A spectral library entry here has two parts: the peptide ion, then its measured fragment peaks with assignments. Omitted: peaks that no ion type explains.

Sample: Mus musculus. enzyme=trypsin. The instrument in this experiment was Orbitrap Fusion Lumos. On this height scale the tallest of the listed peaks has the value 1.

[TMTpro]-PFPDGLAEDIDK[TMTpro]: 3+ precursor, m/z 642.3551
Peak: 120.081, Intensity: 0.07 [immonium F]
Peak: 171.112, Intensity: 0.03 [int. GL]
Peak: 173.092, Intensity: 0.05 [int. AE-CO]
Peak: 201.087, Intensity: 0.10 [int. AE]
Peak: 213.087, Intensity: 0.10 [int. PD]
Peak: 227.066, Intensity: 0.03 [int. ED-H2O]
Peak: 245.076, Intensity: 0.05 [int. ED]
Peak: 270.108, Intensity: 0.19 [int. PDG]
Peak: 305.214, Intensity: 0.19 [whole tag]
Peak: 316.114, Intensity: 0.09 [int. AED]
Peak: 451.320, Intensity: 0.51 [y1]
Peak: 521.340, Intensity: 0.19 [a2]
Peak: 548.334, Intensity: 0.06 [y2-H2O]
Peak: 549.335, Intensity: 0.83 [b2]
Peak: 566.347, Intensity: 0.67 [y2]
Peak: 679.431, Intensity: 0.15 [y3]
Peak: 761.415, Intensity: 0.23 [b4]
Peak: 794.457, Intensity: 0.14 [y4]
Peak: 818.436, Intensity: 1.00 [b5]
Peak: 903.525, Intensity: 0.12 [a6]
Peak: 905.489, Intensity: 0.03 [y5-H2O]
Peak: 913.510, Intensity: 0.02 [b6-H2O]
Peak: 923.499, Intensity: 0.07 [y5]
Peak: 931.520, Intensity: 0.21 [b6]
Peak: 994.536, Intensity: 0.03 [y6]
Peak: 1002.557, Intensity: 0.06 [b7]
Peak: 1246.625, Intensity: 0.09 [b9]
ID confidence: 99%

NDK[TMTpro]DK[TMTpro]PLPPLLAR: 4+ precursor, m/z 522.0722
Peak: 158.092, Intensity: 0.03 [y1-NH3]
Peak: 175.119, Intensity: 0.12 [y1]
Peak: 183.149, Intensity: 0.18 [int. PL-CO]
Peak: 202.082, Intensity: 0.04 [a2]
Peak: 211.144, Intensity: 0.12 [int. PL]
Peak: 230.077, Intensity: 0.04 [b2]
Peak: 285.192, Intensity: 0.07 [y5++]
Peak: 305.214, Intensity: 0.65 [whole tag]
Peak: 308.197, Intensity: 0.08 [int. PLP]
Peak: 324.228, Intensity: 0.05 [int. PLL]
Peak: 331.693, Intensity: 0.03 [b3++]
Peak: 359.240, Intensity: 0.05 [y3]
Peak: 421.280, Intensity: 0.08 [int. LPPL]
Peak: 472.324, Intensity: 0.07 [y4]
Peak: 492.317, Intensity: 0.05 [int. PPLLA]
Peak: 548.336, Intensity: 0.24 [int. DK[TMTpro]]
Peak: 552.349, Intensity: 0.03 [y5-NH3]
Peak: 569.376, Intensity: 0.39 [y5]
Peak: 645.352, Intensity: 0.06 [b3-NH3]
Peak: 649.402, Intensity: 0.13 [y6-NH3]
Peak: 662.378, Intensity: 0.03 [b3]
Peak: 663.363, Intensity: 0.06 [int. DK[TMTpro]D]
Peak: 666.429, Intensity: 1.00 [y6]
Peak: 760.379, Intensity: 0.03 [b4-NH3]
Peak: 777.405, Intensity: 0.14 [b4]
Peak: 779.513, Intensity: 0.06 [y7]
Peak: 876.565, Intensity: 0.40 [y8]
Peak: 980.637, Intensity: 0.09 [int. K[TMTpro]DK[TMTpro]]
Peak: 1181.712, Intensity: 0.06 [a5]
Peak: 1192.683, Intensity: 0.03 [b5-NH3]
Peak: 1209.707, Intensity: 0.21 [b5]
ID confidence: 99%

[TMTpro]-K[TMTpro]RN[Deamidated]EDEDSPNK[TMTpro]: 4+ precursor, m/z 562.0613
Peak: 305.214, Intensity: 0.55 [whole tag]
Peak: 451.319, Intensity: 0.88 [y1]
Peak: 496.312, Intensity: 0.10 [b3-NH3++]
Peak: 528.609, Intensity: 0.06 [b8+++]
Peak: 548.335, Intensity: 0.16 [y2-NH3]
Peak: 565.361, Intensity: 0.68 [y2]
Peak: 662.414, Intensity: 0.54 [y3]
Peak: 740.380, Intensity: 0.10 [b7-NH3++]
Peak: 749.446, Intensity: 0.17 [y4]
Peak: 1008.642, Intensity: 0.66 [b3]
Peak: 1252.710, Intensity: 0.36 [b5]
Peak: 1496.779, Intensity: 1.00 [b7]
Peak: 1555.816, Intensity: 0.17 [a8]
Peak: 1565.799, Intensity: 0.19 [b8-H2O]
Peak: 1583.808, Intensity: 0.08 [b8]
ID confidence: 98%

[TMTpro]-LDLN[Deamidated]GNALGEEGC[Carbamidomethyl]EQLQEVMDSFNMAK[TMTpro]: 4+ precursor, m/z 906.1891
Peak: 120.080, Intensity: 0.14 [immonium F]
Peak: 172.071, Intensity: 0.04 [int. GN]
Peak: 186.086, Intensity: 0.03 [int. NA]
Peak: 187.071, Intensity: 0.07 [int. GE]
Peak: 201.123, Intensity: 0.03 [int. DL-CO]
Peak: 218.059, Intensity: 0.04 [int. GC[Carbamidomethyl]]
Peak: 229.117, Intensity: 0.04 [int. DL]
Peak: 240.097, Intensity: 0.07 [int. EQ-H2O]
Peak: 241.081, Intensity: 0.04 [int. EE-H2O]
Peak: 242.149, Intensity: 0.08 [int. QL]
Peak: 258.108, Intensity: 0.11 [int. EQ]
Peak: 259.092, Intensity: 0.03 [int. EE]
Peak: 262.118, Intensity: 0.04 [int. FN]
Peak: 287.098, Intensity: 0.08 [int. N[Deamidated]GN]
Peak: 290.080, Intensity: 0.04 [int. C[Carbamidomethyl]E]
Peak: 305.213, Intensity: 0.12 [whole tag]
Peak: 316.113, Intensity: 0.04 [int. GEE]
Peak: 329.090, Intensity: 0.06 [int. EGC[Carbamidomethyl]-H2O]
Peak: 347.101, Intensity: 0.05 [int. EGC[Carbamidomethyl]]
Peak: 353.181, Intensity: 0.05 [int. EQL-H2O]
Peak: 357.176, Intensity: 0.05 [int. QEV]
Peak: 371.192, Intensity: 0.05 [int. EQL]
Peak: 390.303, Intensity: 0.03 [a1]
Peak: 418.138, Intensity: 0.06 [int. C[Carbamidomethyl]EQ]
Peak: 418.297, Intensity: 0.18 [b1]
Peak: 451.319, Intensity: 0.55 [y1]
Peak: 475.159, Intensity: 0.03 [int. GC[Carbamidomethyl]EQ]
Peak: 522.356, Intensity: 0.60 [y2]
Peak: 533.324, Intensity: 0.41 [b2]
Peak: 646.408, Intensity: 0.36 [b3]
Peak: 653.396, Intensity: 0.18 [y3]
Peak: 761.435, Intensity: 0.37 [b4]
Peak: 767.438, Intensity: 0.21 [y4]
Peak: 818.456, Intensity: 0.34 [b5]
Peak: 904.503, Intensity: 0.04 [a6]
Peak: 914.503, Intensity: 0.08 [y5]
Peak: 932.498, Intensity: 0.44 [b6]
Peak: 975.541, Intensity: 0.09 [a7]
Peak: 985.522, Intensity: 0.10 [b7-H2O]
Peak: 1001.539, Intensity: 0.08 [y6]
Peak: 1003.535, Intensity: 1.00 [b7]
Peak: 1088.624, Intensity: 0.03 [a8]
Peak: 1116.618, Intensity: 0.17 [b8]
Peak: 1173.639, Intensity: 0.07 [b9]
Peak: 1247.605, Intensity: 0.11 [y8]
Peak: 1302.683, Intensity: 0.08 [b10]
Peak: 1346.675, Intensity: 0.04 [y9]
Peak: 1431.723, Intensity: 0.07 [b11]
ID confidence: 99%